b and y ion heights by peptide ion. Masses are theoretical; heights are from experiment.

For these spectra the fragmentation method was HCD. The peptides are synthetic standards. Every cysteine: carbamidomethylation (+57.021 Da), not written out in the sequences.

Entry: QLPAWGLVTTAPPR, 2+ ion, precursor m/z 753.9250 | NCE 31
175.119 4 y1+
242.150 16 b2+
272.172 3 y2+
339.203 4 b3+
369.224 30 y3+
410.240 1 b4+
440.262 9 y4+
541.309 9 y5+
549.309 3 y10++
633.354 36 y12++
642.357 38 y6+
741.425 32 y7+
854.509 14 y8+
911.531 72 y9+
1097.610 37 y10+
1168.647 13 y11+
1265.700 100 y12+

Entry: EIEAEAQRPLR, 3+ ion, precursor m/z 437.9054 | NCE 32
175.119 13 y1+
243.134 3 b2+
271.182 3 y4++
335.211 6 y5++
370.730 37 y6++
385.256 14 y3+
435.251 26 y7++
470.770 67 y8++
535.291 100 y9++
591.833 4 y10++

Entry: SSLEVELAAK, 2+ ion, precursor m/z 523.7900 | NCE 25
147.113 5 y1+
175.071 34 b2+
218.150 10 y2+
288.155 13 b3+
289.187 9 y3+
402.271 10 y4+
417.198 21 b4+
436.758 63 y8++
480.274 7 y9++
516.266 6 b5+
531.314 35 y5+
630.382 82 y6+
645.309 2 b6+
758.393 2 b7+
759.425 100 y7+
829.430 2 b8+
872.509 52 y8+
900.467 1 b9+
959.541 4 y9+

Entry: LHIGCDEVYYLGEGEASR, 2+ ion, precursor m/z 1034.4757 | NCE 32
175.119 5 y1+
251.150 100 b2+
262.151 2 y2+
333.188 7 y3+
364.234 29 b3+
421.256 3 b4+
519.252 15 y5+
581.286 2 b5+
648.295 3 y6+
696.313 6 b6+
705.316 17 y7+
818.400 11 y8+
825.356 8 b7+
924.424 8 b8+
977.934 31 y17++
981.464 20 y9+
1087.488 8 b9+
1144.527 27 y10+
1243.595 12 y11+
1250.551 6 b10+
1363.635 4 b11+
1372.638 16 y12+
1487.665 12 y13+
1549.699 3 b13+
1647.696 9 y14+
1704.717 58 y15+
1817.801 48 y16+

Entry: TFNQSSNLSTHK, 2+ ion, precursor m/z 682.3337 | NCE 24
249.123 33 b2+
284.172 10 y2+
472.251 15 y4+
491.225 11 b4+
558.276 100 y10++
631.810 21 y11++
786.410 21 y7+
873.442 52 y8+
1001.501 19 y9+
1115.544 39 y10+

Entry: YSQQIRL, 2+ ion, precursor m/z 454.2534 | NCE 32
132.102 4 y1+
251.103 10 b2+
288.203 24 y2+
329.206 2 y5++
401.287 20 y3+
529.346 39 y4+
657.404 56 y5+
744.436 100 y6+

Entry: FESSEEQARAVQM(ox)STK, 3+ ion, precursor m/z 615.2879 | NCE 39
147.113 77 y1+
248.160 77 y2+
277.118 100 b2+
335.193 65 y3+
364.150 8 b3+
482.228 19 y4+
504.269 4 y9++
568.298 12 y10++
610.286 12 y5+
632.819 23 y11++
697.341 8 y12++
709.355 27 y6+
740.857 19 y13++
780.392 8 y7+
784.373 65 y14++
848.894 12 y15++
936.493 8 y8+
1007.530 8 y9+
1234.570 4 b11+

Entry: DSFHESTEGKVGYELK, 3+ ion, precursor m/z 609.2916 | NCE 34
147.113 72 y1+
203.066 11 b2+
260.197 74 y2+
350.135 29 b3+
354.700 2 y6++
389.239 9 y3+
418.747 5 y7++
447.258 16 y8++
487.194 28 b4+
511.779 2 y9++
552.303 8 y4+
559.741 2 b10++
562.303 8 y10++
605.819 8 y11++
609.324 100 y5+
616.236 29 b5+
637.786 3 b12++
670.341 10 y12++
703.268 13 b6+
708.393 46 y6+
719.318 2 b13++
738.870 18 y13++
783.839 4 b14++
804.316 6 b7+
812.404 4 y14++
836.488 3 y7+
840.381 3 b15++
893.509 10 y8+
933.358 9 b8+
990.380 10 b9+
1022.552 2 y9+
1118.475 3 b10+
1123.599 1 y10+
1210.631 2 y11+

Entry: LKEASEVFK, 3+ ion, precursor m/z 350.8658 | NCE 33
147.113 83 y1+
197.128 4 y3++
242.186 11 b2+
294.181 100 y2+
371.229 10 b3+
393.250 25 y3+
405.206 1 y7++
442.266 3 b4+
469.253 3 y8++
522.292 10 y4+
529.298 4 b5+
609.324 6 y5+
658.341 3 b6+
680.361 6 y6+
809.404 6 y7+

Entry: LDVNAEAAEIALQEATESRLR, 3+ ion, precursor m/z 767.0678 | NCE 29
175.119 4 y1+
229.118 33 b2+
328.187 7 b3+
442.230 5 b4+
513.267 6 b5+
531.336 4 y4+
601.828 2 y10++
637.347 7 y11++
642.309 2 b6+
693.889 13 y12++
713.346 1 b7+
758.410 19 y13++
793.928 49 y14++
829.447 88 y15++
832.464 2 y7+
893.968 95 y16++
929.487 75 y17++
986.508 100 y18++
1036.043 32 y19++
1093.556 22 y20++

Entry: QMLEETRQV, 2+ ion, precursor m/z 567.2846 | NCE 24
118.086 5 y1+
246.145 9 y2+
260.106 29 b2+
373.190 14 b3+
402.246 20 y3+
437.735 23 y7++
503.294 44 y4+
508.745 17 b8++
632.336 81 y5+
761.379 100 y6+
874.463 92 y7+
888.424 9 b7+
1005.503 11 y8+

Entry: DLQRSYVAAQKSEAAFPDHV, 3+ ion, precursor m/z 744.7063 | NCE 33
118.086 3 y1+
229.118 8 b2+
255.145 68 y2+
357.177 2 b3+
370.172 9 y3+
382.190 4 b6++
431.725 9 b7++
467.225 100 y4+
502.762 3 b9++
513.278 6 b4+
550.772 8 y10++
600.310 8 b5+
614.293 24 y5+
630.838 2 b11++
674.354 17 b12++
685.330 13 y6+
738.876 9 b13++
756.367 16 y7+
763.373 29 b6+
774.394 5 b14++
809.913 3 b15++
862.442 46 b7+
883.447 4 b16++
885.410 11 y8+
933.479 49 b8+
972.442 30 y9+
989.487 14 b18++
1004.516 52 b9+
1100.537 10 y10+
1132.575 49 b10+
1260.670 4 b11+